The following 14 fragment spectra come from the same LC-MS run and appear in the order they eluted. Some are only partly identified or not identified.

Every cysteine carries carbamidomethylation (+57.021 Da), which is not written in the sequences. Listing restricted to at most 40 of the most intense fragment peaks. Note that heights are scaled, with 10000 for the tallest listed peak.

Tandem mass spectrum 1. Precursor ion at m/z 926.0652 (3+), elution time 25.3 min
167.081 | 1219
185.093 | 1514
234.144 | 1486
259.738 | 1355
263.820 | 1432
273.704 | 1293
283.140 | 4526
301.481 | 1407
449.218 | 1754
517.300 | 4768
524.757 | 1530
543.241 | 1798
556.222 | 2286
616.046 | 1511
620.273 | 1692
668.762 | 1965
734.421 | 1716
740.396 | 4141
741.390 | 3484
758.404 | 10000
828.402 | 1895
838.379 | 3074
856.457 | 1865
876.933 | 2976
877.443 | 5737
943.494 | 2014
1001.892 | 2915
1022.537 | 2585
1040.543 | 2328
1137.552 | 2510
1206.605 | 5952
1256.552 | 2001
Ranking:
1. GAHAHS(+79.97)GPTSAGSSSVPS(+79.97)PGQPGSPSVSK via the M+1 peak (confidence 25%)
2. GAHAHSGPTS(+79.97)AGSSSVPS(+79.97)PGQPGSPSVSK via the M+1 peak (confidence 20%)
3. GAHAHSGPT(+79.97)SAGSSSVPS(+79.97)PGQPGSPSVSK via the M+1 peak (confidence 10%)
4. GAHAHSGPTSAGSSS(+79.97)VPS(+79.97)PGQPGSPSVSK via the M+1 peak (confidence 10%)
Too few site-determining ions to place the modification firmly.
Annotated peaks for the first candidate: 234.144 [y2 +SK] | 517.300 [y5 +PSV] | 758.404 [y8 +PGS] | 943.494 [y10 +GQ] | 1040.543 [y11 +P] | 556.222 [b12++] | 740.396 [y8-H2O] | 741.390 [y8-NH3] | 1022.537 [y11-H2O] | 1206.605 [y13-H3PO4] | 543.241 [b6-H3PO4] | 167.081 [internal SP-H2O] | 185.093 [internal SP] | 283.140 [internal PGQ]

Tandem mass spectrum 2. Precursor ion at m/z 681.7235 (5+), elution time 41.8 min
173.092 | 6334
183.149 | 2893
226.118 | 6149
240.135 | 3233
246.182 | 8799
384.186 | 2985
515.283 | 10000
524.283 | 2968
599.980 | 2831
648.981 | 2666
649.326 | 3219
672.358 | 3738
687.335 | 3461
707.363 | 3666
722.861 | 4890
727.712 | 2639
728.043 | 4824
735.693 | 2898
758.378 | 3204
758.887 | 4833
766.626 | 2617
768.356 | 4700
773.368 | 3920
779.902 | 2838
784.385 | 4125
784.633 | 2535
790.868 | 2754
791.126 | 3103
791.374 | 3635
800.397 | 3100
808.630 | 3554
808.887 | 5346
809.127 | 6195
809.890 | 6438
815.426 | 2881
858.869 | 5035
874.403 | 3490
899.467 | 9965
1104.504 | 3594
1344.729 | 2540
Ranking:
1. ATAAEVLKHQEETAHAPGQPLHCSTGS(+79.97)PGDVK via the M+1 peak (confidence 35%)
2. ATAAEVLKHQEETAHAPGQPLHCS(+79.97)TGSPGDVK via the M+1 peak (confidence 15%)
3. ATAAEVLKHQEETAHAPGQPLHCST(+79.97)GSPGDVK via the M+1 peak (confidence 10%)
Too few site-determining ions to place the modification firmly.
Annotated peaks for the first candidate: 246.182 [y2 +VK] | 515.283 [y5 +PGD] | 858.869 [y16++] | 173.092 [b2 +AT] | 809.890 [y16-H3PO4++] | 226.118 [b3-H2O] | 800.397 [b15-NH3++]

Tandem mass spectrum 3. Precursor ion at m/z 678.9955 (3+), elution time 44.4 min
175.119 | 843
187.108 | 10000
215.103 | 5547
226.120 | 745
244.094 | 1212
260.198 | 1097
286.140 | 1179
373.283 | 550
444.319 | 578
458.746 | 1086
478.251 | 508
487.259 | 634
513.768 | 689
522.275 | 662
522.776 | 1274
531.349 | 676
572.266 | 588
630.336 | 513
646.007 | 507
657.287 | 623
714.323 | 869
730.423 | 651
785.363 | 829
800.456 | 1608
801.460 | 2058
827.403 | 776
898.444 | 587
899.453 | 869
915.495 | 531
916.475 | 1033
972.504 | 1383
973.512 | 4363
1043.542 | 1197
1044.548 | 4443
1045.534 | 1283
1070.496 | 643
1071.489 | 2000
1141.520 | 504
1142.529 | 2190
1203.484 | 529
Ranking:
1. S(+79.97)PDSIVEVKSKFDAEFR via the M+1 peak (confidence 15%)
2. SPDSIVEVKS(+79.97)KFDAEFR via the M+1 peak (confidence 10%)
Too few site-determining ions to place the modification firmly.
Annotated peaks for the first candidate: 175.119 [y1 +R] | 226.120 [y3++ +EF] | 522.275 [y4 +A] | 646.007 [prec-H3PO4+++]

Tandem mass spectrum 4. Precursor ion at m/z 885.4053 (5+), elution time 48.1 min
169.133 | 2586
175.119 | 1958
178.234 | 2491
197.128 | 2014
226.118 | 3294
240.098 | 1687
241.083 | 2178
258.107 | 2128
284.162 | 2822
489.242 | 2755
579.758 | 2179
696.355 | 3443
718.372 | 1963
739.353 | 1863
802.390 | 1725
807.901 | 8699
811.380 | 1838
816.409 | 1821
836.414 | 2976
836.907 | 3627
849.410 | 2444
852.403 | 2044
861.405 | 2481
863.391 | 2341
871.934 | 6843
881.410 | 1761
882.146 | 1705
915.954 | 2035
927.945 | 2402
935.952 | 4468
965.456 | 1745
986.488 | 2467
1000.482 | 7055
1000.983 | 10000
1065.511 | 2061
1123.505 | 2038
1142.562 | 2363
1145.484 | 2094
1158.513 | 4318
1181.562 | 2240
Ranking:
1. KGPGSHDAVQPRPSAEQQEPVS(+79.97)PVVS(+79.97)PQQSPPTS(+79.97)PHTWR (confidence 35%)
2. KGPGSHDAVQPRPSAEQQEPVS(+79.97)PVVSPQQS(+79.97)PPTS(+79.97)PHTWR (confidence 25%)
3. KGPGSHDAVQPRPSAEQQEPVSPVVS(+79.97)PQQS(+79.97)PPTS(+79.97)PHTWR (confidence 20%)
Too few site-determining ions to place the modification firmly.
Annotated peaks for the first candidate: 175.119 [y1 +R] | 696.355 [y5] | 1158.513 [y9] | 579.758 [y9++] | 849.410 [b9] | 489.242 [b10++ +Q] | 807.901 [b16++] | 871.934 [b17++ +Q] | 935.952 [b18++ +Q] | 1000.482 [b19++ +E] | 1181.562 [b23-H3PO4++] | 1000.983 [b19++ isotope]

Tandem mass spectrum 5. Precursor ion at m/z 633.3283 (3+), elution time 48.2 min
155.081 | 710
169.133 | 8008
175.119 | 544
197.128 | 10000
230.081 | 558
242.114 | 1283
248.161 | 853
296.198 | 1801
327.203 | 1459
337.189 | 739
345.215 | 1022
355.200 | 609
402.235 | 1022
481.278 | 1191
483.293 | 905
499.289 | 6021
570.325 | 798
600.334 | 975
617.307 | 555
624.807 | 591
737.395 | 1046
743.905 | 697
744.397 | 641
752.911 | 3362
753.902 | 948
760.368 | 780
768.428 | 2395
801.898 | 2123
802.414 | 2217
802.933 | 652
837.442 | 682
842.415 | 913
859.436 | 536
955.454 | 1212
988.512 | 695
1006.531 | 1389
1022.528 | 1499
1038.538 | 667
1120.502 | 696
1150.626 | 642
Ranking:
1. PVVPGSLKGQS(+79.97)PTAPGPTK (confidence 99%)
Matched intensity: 75%
Bond coverage: 10 of 18
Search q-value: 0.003
Peptide ends: one end was not made by the enzyme
Annotated peaks: 248.161 [y2 +TK] | 345.215 [y3 +P] | 402.235 [y4 +G] | 499.289 [y5 +P] | 570.325 [y6 +A] | 768.428 [y8 +PT] | 1120.502 [y11 +GQS(+79.97)] | 624.807 [y12++ +K] | 801.898 [y16++] | 197.128 [b2 +PV] | 296.198 [b3 +V] | 327.203 [y3-H2O] | 481.278 [y5-H2O] | 837.442 [y9-H3PO4] | 1022.528 [y11-H3PO4] | 1150.626 [y12-H3PO4] | 752.911 [y16-H3PO4++] | 169.133 [a2] | 155.081 [internal PG] | 242.114 [internal PGS] | 355.200 [internal PGSL] | 483.293 [internal PGSLK]

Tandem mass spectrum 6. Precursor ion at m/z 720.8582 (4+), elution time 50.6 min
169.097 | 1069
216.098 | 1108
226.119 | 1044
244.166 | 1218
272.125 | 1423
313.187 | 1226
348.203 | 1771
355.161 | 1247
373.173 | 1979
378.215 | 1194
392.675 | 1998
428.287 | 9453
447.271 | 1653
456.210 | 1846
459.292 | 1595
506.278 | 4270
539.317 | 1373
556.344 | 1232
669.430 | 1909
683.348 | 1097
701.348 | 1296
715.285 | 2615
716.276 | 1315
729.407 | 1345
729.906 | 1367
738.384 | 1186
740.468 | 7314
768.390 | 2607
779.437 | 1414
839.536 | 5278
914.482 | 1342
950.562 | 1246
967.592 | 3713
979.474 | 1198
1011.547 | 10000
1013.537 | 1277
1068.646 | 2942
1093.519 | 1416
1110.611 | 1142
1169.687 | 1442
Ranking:
1. VTRPNTS(+79.97)PEKPVSVTINFEDEPSKK via the M+1 peak (confidence 25%)
2. VTRPNTSPEKPVS(+79.97)VTINFEDEPSKK via the M+1 peak (confidence 10%)
3. VTRPN(+0.98)TSPEKPVS(+79.97)VTINFEDEPSKK (confidence 10%)
4. VTRPNT(+79.97)SPEKPVSVTINFEDEPSKK via the M+1 peak (confidence 5%)
Annotated peaks for the first candidate: 459.292 [y4] | 979.474 [y8] | 1093.519 [y9 +N] | 683.348 [b18+++] | 1013.537 [y18-H2O++] | 738.384 [b7-H3PO4]

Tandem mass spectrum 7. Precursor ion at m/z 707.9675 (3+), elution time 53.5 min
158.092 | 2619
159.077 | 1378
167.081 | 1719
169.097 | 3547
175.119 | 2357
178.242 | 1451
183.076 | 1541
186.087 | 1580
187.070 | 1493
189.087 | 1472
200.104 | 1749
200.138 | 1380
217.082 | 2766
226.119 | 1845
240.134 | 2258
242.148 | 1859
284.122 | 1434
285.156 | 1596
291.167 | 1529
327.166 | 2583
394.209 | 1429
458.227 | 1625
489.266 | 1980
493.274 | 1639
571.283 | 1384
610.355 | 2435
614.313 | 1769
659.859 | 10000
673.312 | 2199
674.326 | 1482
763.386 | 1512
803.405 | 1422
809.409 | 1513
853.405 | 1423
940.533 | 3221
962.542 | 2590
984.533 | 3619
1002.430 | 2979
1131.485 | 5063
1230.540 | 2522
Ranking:
1. SELQAYIEQCQDS(+79.97)PTSGK via the M+1 peak (confidence 45%)
Annotated peaks: 291.167 [y3 +SGK] | 489.266 [y5 +PT] | 217.082 [b2 +SE] | 458.227 [b4 +LQ] | 673.312 [y7-H3PO4] | 674.326 [b6-H2O] | 189.087 [a2]

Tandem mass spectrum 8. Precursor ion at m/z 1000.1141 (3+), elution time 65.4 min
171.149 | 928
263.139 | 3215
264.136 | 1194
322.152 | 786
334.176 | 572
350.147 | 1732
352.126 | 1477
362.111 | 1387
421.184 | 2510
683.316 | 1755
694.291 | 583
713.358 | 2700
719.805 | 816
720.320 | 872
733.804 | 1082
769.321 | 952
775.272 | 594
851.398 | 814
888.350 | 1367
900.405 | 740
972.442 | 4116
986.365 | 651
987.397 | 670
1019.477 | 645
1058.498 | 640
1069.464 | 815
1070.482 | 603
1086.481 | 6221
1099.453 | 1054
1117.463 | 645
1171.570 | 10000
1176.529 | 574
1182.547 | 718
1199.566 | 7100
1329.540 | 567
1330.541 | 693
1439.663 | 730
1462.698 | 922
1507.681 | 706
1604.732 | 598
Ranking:
1. VVGGREN(+0.98)GS(+79.97)DNLPPSPGSGDQTLPDHAPF (confidence 55%)
Annotated peaks: 263.139 [y2 +PF] | 334.176 [y3 +A] | 683.316 [y6 +PDH] | 713.358 [b7] | 1507.681 [y15-H2O] | 1604.732 [y16-H2O] | 851.398 [y17-H2O++] | 1462.698 [b15-H3PO4] | 171.149 [a2]

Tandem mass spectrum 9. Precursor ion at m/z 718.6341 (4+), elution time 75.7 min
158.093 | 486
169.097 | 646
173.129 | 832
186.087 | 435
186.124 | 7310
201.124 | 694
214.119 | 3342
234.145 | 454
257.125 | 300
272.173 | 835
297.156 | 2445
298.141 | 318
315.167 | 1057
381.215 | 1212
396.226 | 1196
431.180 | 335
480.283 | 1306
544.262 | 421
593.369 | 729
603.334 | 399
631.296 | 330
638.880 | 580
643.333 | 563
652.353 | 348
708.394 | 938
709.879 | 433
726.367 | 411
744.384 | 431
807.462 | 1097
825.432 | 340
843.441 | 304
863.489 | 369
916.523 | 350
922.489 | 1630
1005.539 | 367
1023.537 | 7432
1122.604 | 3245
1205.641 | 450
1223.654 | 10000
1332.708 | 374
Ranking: no peptide assigned

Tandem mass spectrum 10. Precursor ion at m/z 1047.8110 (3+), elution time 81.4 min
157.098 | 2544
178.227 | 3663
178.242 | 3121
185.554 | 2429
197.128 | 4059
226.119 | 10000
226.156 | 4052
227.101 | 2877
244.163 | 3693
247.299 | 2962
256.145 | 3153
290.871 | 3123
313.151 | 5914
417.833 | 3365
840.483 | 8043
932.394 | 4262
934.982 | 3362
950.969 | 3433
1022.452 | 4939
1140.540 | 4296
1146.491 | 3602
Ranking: unknown

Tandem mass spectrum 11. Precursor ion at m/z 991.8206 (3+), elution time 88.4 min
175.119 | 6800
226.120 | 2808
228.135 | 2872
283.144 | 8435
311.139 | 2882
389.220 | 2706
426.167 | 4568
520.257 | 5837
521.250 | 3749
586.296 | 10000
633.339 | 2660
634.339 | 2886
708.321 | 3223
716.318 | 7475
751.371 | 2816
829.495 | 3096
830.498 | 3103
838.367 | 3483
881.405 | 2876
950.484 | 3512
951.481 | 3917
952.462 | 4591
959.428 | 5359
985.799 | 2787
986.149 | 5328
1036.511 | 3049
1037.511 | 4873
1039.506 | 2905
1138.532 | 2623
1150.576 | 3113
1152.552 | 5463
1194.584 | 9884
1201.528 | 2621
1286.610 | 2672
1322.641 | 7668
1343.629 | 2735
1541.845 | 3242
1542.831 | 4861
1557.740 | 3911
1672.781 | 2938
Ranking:
1. RVTNDARENEMDEN(+0.98)LEQVSGIIGNLR (confidence 85%)
Matched intensity: 50%
Bond coverage: 9 of 25
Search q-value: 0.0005
Annotated peaks: 175.119 [y1 +R] | 829.495 [y8] | 1542.831 [y14] | 1194.584 [y21++] | 586.296 [b5] | 716.318 [b12++] | 838.367 [b14++ +EN(+0.98)] | 959.428 [b16++ +LE] | 1201.528 [b21++] | 1286.610 [b23++ +IG] | 1343.629 [b24++ +N] | 950.484 [y17-H2O++] | 1039.506 [b9-NH3] | 520.257 [b9-NH3++] | 985.799 [prec-H2O+++] | 986.149 [prec-NH3+++] | 228.135 [internal QV] | 830.498 [y8 isotope]

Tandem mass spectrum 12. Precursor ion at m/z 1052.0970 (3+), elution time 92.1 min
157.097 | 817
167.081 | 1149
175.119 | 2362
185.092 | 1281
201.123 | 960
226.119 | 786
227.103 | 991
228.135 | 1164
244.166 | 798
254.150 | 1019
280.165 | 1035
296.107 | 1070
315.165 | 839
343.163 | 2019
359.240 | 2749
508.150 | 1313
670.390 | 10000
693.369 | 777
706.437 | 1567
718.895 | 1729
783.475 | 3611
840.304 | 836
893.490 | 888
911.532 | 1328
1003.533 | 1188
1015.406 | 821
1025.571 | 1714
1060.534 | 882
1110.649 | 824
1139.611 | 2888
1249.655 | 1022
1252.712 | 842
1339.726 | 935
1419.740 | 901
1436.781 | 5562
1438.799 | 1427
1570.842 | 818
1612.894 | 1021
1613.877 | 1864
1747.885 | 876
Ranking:
1. CYDS(+79.97)PPS(+79.97)S(+79.97)PEMNIPSLNNQLPVDAIR (confidence 85%)
Matched intensity: 68%
Bond coverage: 10 of 25
Annotated peaks: 175.119 [y1 +R] | 359.240 [y3 +AI] | 670.390 [y6 +PVD] | 783.475 [y7 +L] | 911.532 [y8 +Q] | 1025.571 [y9 +N] | 1139.611 [y10 +N] | 1252.712 [y11 +L] | 1339.726 [y12 +S] | 1436.781 [y13 +P] | 718.895 [y13++] | 1419.740 [y13-NH3] | 508.150 [b4-H3PO4] | 296.107 [a2] | 157.097 [internal PS-CO] | 167.081 [internal PS-H2O] | 185.092 [internal PS] | 201.123 [internal SL] | 227.103 [internal PE] | 228.135 [internal NI] | 315.165 [internal SLN]

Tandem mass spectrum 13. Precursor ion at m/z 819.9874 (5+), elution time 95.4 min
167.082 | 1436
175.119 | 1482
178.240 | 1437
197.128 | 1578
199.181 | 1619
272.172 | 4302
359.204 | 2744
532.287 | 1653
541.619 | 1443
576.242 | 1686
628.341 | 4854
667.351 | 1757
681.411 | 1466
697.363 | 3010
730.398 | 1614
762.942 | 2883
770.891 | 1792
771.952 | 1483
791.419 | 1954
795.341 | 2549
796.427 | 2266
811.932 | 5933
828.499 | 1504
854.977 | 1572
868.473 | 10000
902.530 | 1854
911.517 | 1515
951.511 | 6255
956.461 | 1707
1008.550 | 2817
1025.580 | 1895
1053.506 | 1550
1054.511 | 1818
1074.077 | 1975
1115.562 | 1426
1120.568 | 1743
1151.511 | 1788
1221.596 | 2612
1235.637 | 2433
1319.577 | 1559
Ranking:
1. RLS(+79.97)LQLPILHHAYLPSIGGVDASCVS(+79.97)PCVS(+79.97)PTASPR (confidence 80%)
Annotated peaks: 175.119 [y1 +R] | 272.172 [y2 +P] | 359.204 [y3 +S] | 628.341 [y6 +PTA] | 795.341 [y7 +S(+79.97)] | 576.242 [y10++ +PCV] | 791.419 [b6] | 730.398 [b12++] | 811.932 [b13++ +Y] | 541.619 [b13+++] | 868.473 [b14++ +L] | 1074.077 [b19++] | 697.363 [y7-H3PO4] | 796.427 [y8-H3PO4] | 956.461 [y9-H3PO4] | 1053.506 [y10-H3PO4] | 1319.577 [y12-H3PO4] | 681.411 [b12-H3PO4++] | 762.942 [b13-H3PO4++] | 911.517 [b16-H3PO4++] | 951.511 [b16-H2O++] | 1008.550 [b17-NH3++] | 1054.511 [y10-H3PO4 isotope]

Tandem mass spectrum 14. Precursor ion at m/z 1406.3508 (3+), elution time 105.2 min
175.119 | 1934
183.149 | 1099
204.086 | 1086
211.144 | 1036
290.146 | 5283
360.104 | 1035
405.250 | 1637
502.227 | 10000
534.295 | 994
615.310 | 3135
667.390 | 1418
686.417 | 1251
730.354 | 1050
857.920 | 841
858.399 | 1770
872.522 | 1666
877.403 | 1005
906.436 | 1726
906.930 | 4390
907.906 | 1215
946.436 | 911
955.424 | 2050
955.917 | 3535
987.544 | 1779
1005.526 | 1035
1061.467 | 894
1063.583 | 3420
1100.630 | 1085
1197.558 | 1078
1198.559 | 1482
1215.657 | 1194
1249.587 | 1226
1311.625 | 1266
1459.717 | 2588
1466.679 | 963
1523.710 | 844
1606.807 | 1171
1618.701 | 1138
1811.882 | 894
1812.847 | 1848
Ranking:
1. IPPPPLASVDLDEDFLFTEPLPPPLEFAN(+0.98)S(+79.97)FDIPDDR (confidence 85%)
Matched intensity: 69%
Bond coverage: 15 of 36
Annotated peaks: 175.119 [y1 +R] | 290.146 [y2 +D] | 502.227 [y4 +PD] | 615.310 [y5 +I] | 877.403 [y7 +FD] | 955.917 [y16++] | 211.144 [b2 +IP] | 405.250 [b4 +PP] | 686.417 [b7 +PLA] | 872.522 [b9 +SV] | 987.544 [b10 +D] | 1100.630 [b11 +L] | 1215.657 [b12 +D] | 1459.717 [b14 +ED] | 1606.807 [b15 +F] | 946.436 [y8-H3PO4] | 1061.467 [y9-H3PO4] | 858.399 [y15-H3PO4++] | 1812.847 [y16-H3PO4] | 906.930 [y16-H3PO4++] | 183.149 [a2] | 360.104 [internal DED] | 534.295 [internal PPPLE]

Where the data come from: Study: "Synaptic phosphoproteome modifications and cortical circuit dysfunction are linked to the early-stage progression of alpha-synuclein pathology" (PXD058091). The sample derives from Mus musculus. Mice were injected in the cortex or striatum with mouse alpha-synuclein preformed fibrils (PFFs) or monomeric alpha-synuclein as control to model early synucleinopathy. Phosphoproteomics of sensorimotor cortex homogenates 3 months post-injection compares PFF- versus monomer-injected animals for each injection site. Sample details: strain: C57; material: sensorimotor cortex homogenate; treatment: monomeric alpha-synuclein (control); time: 3 months post-injection; extract: phosphopeptide enrichment (PolyMAC). Digestion: trypsin. Instrument used: Orbitrap Fusion Lumos. Fragmentation used: HCD.